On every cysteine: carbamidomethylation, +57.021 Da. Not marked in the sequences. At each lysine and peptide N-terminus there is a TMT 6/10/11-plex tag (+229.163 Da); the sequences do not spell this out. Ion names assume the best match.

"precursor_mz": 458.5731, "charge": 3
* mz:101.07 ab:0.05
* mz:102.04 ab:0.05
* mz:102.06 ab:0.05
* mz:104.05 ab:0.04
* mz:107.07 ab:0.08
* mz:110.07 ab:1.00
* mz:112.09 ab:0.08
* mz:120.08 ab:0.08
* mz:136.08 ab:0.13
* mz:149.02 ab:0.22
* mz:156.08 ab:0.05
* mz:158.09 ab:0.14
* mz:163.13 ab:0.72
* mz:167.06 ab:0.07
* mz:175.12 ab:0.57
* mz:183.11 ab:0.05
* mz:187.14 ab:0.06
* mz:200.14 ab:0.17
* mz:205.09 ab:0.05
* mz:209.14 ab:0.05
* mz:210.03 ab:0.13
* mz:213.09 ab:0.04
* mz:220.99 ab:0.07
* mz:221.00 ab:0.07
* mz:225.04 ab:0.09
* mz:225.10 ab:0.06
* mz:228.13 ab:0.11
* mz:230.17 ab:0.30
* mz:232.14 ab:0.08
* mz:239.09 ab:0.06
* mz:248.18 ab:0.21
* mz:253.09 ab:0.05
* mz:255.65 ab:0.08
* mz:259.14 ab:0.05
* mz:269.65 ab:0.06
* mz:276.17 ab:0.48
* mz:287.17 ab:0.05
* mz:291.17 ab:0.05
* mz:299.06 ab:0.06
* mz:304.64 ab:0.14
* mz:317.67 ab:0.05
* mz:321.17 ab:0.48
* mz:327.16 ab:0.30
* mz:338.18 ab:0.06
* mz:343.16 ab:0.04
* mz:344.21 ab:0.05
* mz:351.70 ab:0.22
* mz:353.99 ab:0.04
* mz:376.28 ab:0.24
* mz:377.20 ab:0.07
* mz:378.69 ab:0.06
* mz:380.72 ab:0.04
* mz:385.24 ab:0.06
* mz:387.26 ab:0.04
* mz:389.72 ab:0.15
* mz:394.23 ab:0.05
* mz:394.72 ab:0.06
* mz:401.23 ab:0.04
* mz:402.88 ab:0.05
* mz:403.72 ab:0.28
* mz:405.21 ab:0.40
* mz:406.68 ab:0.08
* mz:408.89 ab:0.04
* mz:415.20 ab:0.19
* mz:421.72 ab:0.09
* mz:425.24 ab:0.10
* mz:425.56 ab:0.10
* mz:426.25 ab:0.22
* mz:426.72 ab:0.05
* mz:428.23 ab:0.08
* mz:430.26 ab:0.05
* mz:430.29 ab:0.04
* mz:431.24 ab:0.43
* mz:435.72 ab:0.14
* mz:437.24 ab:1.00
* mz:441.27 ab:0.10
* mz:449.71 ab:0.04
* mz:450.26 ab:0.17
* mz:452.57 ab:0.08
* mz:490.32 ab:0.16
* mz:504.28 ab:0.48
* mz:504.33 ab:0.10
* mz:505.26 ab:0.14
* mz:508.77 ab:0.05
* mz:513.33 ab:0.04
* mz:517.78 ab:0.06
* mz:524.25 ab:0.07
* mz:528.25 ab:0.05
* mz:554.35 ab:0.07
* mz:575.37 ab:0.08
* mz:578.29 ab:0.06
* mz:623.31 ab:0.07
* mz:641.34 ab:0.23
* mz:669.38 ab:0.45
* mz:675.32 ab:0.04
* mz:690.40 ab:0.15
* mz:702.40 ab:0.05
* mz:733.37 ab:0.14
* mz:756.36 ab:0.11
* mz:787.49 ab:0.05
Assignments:
175.12	y1+ +R
276.17	y2+ +T
405.21	y3+ +E
504.28	y4+ +V
641.34	y5+ +H
321.17	y5++
756.36	y6+ +D
378.69	y6++
377.20	b1+ +M(ox)
505.26	b2+ +Q
733.37	b4+ +LD
435.72	b5++ +H
158.09	y1-NH3+
259.14	y2-NH3+
441.27	b2-CH4SO+
554.35	b3-CH4SO+
669.38	b4-CH4SO+
426.72	b5-H2O++
437.24	p-CH4SO+++
452.57	p-H2O+++
101.07	immonium Q
102.06	immonium E
104.05	immonium M
110.07	immonium H
112.09	immonium R-NH3
230.17	tag ion
Sequence: M(ox)QLDHVETR
Match confidence: near certain, 99%
Molecular formula: C54[13C]4H97N16[15N]O19S
Monoisotopic mass: 1372.6972 Da
Backbone bonds with an ion: 8 of 8
Measured neutral mass: 1372.697 Da
Order not fixed by the main ion series: none

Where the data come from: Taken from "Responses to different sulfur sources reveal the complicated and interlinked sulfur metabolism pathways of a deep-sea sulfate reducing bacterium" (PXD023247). Origin (species): Oceanidesulfovibrio marinus. Experimental condition: run type: fraction series; strain: CS1; material: cells. Proteolysis was carried out with trypsin. Tandem mass spectra were obtained on Q Exactive Plus by means of HCD fragmentation.